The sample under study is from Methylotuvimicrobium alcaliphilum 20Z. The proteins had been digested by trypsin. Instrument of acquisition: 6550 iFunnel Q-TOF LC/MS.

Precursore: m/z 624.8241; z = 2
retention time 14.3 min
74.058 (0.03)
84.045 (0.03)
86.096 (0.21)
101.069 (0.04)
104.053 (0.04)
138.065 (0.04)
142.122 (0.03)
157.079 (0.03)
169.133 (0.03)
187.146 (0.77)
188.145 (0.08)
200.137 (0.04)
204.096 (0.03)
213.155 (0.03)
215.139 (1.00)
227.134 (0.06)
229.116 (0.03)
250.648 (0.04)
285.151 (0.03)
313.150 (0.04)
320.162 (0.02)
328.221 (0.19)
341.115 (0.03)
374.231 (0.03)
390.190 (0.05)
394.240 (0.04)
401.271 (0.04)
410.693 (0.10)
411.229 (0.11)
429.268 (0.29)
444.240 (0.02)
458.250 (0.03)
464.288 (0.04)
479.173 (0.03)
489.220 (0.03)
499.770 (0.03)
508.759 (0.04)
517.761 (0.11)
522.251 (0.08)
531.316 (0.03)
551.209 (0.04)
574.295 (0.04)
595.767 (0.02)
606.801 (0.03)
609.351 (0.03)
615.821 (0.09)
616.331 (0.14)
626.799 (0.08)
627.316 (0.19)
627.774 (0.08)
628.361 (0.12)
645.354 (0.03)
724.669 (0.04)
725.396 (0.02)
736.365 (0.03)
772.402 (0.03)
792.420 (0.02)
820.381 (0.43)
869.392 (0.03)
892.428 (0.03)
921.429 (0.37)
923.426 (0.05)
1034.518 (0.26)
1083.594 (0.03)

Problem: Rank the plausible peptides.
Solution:
1) TLITPNSPYDK | very strong, 99%

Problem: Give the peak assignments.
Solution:
y4: 522.25
y7: 820.38
y7^2: 410.69
y8: 921.43
y9: 1034.52
y9^2: 517.76
y10^2: 574.30
b2: 215.14
b3: 328.22
b4: 429.27
y9-H2O^2: 508.76
a2: 187.15
precursor-H2O^2: 615.82
int(TPN): 313.15
T immonium: 74.06
L/I immonium: 86.10

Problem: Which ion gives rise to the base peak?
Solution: Identity of m/z 215.139: b2 - the first 2 residues (TL), charge 1+.

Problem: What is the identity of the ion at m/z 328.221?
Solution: m/z 328.221 is labelled b3, which refers to the first 3 residues (TLI), charge 1+.